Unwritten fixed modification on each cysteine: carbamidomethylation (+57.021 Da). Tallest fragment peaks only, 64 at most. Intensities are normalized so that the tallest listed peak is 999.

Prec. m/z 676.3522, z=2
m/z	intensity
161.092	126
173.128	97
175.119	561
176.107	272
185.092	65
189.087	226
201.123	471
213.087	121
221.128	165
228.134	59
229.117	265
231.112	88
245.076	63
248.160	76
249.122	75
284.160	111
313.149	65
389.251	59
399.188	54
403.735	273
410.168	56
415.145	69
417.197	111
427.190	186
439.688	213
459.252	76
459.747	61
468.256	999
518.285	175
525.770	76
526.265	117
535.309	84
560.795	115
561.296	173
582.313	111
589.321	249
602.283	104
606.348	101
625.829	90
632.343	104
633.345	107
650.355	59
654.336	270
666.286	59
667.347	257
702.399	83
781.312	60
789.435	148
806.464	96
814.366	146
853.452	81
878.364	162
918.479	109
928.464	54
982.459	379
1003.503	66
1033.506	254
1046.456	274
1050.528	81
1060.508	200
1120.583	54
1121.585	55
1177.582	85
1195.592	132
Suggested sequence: TSIDESIAGFRR (99%)
Modified residues: none | Mass error: +0.5 ppm | Source protein: Phosphoadenosine phosphosulfate reductase (SPO2652, Q5LQ44) | Position in protein: 6-17 | Taxon: Ruegeria pomeroyi | Neutral mass: 1350.690 Da | Residues whose order the peaks leave open: S6-I7, G9-R11
Labelled peaks: 175.12 = y1+, 535.31 = y4+, 606.35 = y5+, 806.46 = y7+, 403.74 = y7++, 468.26 = y8++, 1050.53 = y9+, 525.77 = y9++, 582.31 = y10++, 625.83 = y11++, 189.09 = b2+, 417.20 = b4+, 1177.58 = b11+, 518.29 = y4-NH3+, 589.32 = y5-NH3+, 702.40 = y6-NH3+, 789.44 = y7-NH3+, 918.48 = y8-NH3+, 459.25 = y8-H2O++, 459.75 = y8-NH3++, 1033.51 = y9-NH3+, 284.16 = b3-H2O+, 399.19 = b4-H2O+, 161.09 = a2+, 667.35 = precursor-H2O++, 173.13 = internal-SI-CO, 201.12 = internal-SI, 229.12 = internal-ID, 245.08 = internal-DE

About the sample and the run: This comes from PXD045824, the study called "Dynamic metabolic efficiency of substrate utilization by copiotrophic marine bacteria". Species listed for the study: Alteromonas macleodii and Ruegeria pomeroyi DSS-3. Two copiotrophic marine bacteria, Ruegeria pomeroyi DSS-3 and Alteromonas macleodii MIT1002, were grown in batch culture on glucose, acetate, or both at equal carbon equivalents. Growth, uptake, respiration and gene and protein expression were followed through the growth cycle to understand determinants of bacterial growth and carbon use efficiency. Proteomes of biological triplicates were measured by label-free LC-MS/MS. Recorded for this sample: strain: DSS-3; material: cells; medium: acetate. Enzyme: trypsin. For these measurements the instrument was Orbitrap Fusion.